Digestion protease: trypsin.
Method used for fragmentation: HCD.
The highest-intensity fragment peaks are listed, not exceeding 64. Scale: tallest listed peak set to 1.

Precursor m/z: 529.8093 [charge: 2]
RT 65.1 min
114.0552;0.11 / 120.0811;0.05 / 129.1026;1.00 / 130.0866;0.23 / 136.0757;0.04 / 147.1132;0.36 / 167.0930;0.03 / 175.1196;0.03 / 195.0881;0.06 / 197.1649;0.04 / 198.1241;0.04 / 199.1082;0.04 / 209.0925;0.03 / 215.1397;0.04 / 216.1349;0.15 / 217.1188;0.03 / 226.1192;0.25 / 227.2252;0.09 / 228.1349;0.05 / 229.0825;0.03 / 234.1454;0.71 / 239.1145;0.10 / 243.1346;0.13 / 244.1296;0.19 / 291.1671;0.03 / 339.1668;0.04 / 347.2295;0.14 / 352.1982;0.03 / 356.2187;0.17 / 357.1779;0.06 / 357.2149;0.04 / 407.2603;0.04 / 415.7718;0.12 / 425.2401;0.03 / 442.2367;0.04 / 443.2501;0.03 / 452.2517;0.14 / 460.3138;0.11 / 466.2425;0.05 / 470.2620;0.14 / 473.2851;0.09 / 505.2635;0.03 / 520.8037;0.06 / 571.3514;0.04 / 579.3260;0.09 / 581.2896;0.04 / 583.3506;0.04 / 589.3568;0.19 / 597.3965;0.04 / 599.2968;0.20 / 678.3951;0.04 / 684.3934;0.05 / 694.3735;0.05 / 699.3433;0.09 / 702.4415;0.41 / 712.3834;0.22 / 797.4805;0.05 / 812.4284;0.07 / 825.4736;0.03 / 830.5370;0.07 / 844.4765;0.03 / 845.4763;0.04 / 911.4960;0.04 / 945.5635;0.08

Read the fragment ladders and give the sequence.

The 2+ precursor at m/z 529.8093 corresponds to a neutral mass of 1057.604 Da.

The y-ion series, read from the C-terminus, with a start of 19.018 (water plus a proton):
y1 147.1132: +128.0954 = K
y2 234.1454: +87.0322 = S
y3 347.2295: +113.0841 = L/I
y4 460.3138: +113.0843 = L/I
y5 589.3568: +129.0430 = E
y6 702.4415: +113.0847 = L/I
y7 830.5370: +128.0955 = K
y8 945.5635: +115.0265 = D
Step from the final y ion to the whole peptide (MH+): 113.05 = A with the terminal +42.01

b ladder as read from the N-terminus, with a proton (1.007) as the base:
b1 114.0552: +113.0479 = A with the terminal +42.01
b2 229.0825: +115.0273 = D
b3 357.1779: +128.0954 = K
b4 470.2620: +113.0841 = L/I
b6 712.3834: +242.1214 = tentatively E + L/I, or K + N, or N + Q, order unknown
b7 825.4736: +113.0902 = L/I
Going from the last b ion to the whole peptide (MH+ minus water): 215.13 = tentatively K + S, order unknown

This spectrum was matched to (ac)-ADKLELISK, which has a computed mass of 1057.602 Da. The steps do not tell L from I, so the letters chosen there are not shown by the ladders.

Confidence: confident
Fragment annotation:
- 114.0552: b1
- 129.1026: y1-H2O
- 130.0866: y1-NH3
- 147.1132: y1
- 215.1397: int(LE-CO)
- 216.1349: y2-H2O
- 217.1188: y2-NH3
- 229.0825: b2
- 234.1454: y2
- 243.1346: int(LE)
- 244.1296: int(DK)
- 339.1668: b3-H2O
- 347.2295: y3
- 356.2187: int(LEL)
- 357.1779: b3
- 357.2149: int(DKL)
- 407.2603: y7-NH3^2
- 415.7718: y7^2
- 443.2501: int(ELIS)
- 452.2517: b4-H2O
- 460.3138: y4
- 470.2620: b4
- 473.2851: y8^2
- 520.8037: p-H2O^2
- 571.3514: y5-H2O
- 581.2896: b5-H2O
- 589.3568: y5
- 684.3934: a6
- 694.3735: b6-H2O
- 702.4415: y6
- 712.3834: b6
- 797.4805: a7
- 825.4736: b7
- 830.5370: y7
- 945.5635: y8